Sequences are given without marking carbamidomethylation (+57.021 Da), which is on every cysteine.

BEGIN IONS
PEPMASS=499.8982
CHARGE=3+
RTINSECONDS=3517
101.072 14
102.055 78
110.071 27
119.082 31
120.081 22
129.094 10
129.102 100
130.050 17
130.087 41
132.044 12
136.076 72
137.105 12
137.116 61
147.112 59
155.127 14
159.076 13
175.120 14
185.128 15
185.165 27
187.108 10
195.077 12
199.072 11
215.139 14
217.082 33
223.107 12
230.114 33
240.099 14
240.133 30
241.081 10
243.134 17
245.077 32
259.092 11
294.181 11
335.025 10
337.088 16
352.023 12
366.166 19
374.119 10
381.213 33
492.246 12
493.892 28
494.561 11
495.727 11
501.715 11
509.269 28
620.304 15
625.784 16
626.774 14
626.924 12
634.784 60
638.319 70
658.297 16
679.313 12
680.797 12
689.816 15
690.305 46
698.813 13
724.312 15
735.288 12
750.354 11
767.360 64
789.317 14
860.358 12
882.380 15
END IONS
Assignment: TQKEEN(+0.98)EEQSFK
Reliability: 99%
Formula: C62H96N16O27
Theoretical neutral mass: 1496.6631 Da
From protein: Kinesin-like protein KIF13B (KIF13B, Q9NQT8)
Location: 134-145
Species: Homo sapiens
Observed mass: 1496.673 Da
Order taken from the database: K3-E5
Fragment ions: 147.112 y1, 294.181 y2, 381.213 y3, 509.269 y4, 638.319 y5, 767.360 y6, 882.380 y7, 634.784 y10++, 698.813 y11++, 230.114 b2, 366.166 b6++, 860.358 b7, 129.102 y1-H2O, 130.087 y1-NH3, 492.246 y4-NH3, 620.304 y5-H2O, 625.784 y10-H2O++, 689.816 y11-H2O++, 690.305 y11-NH3++, 493.892 precursor-H2O+++, 374.119 EEN(+0.98) internal, 101.072 immonium Q, 102.055 immonium E, 120.081 immonium F

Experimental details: The sample is from Homo sapiens. Sample conditions: material: prostate tissue, FFPE radical prostatectomy; extract: whole cell protein extract, FASP digest; method: super-SILAC spike-in, SAX fractionation, Q Exactive. The peptides result from digestion with trypsin. Precursors were fragmented using HCD.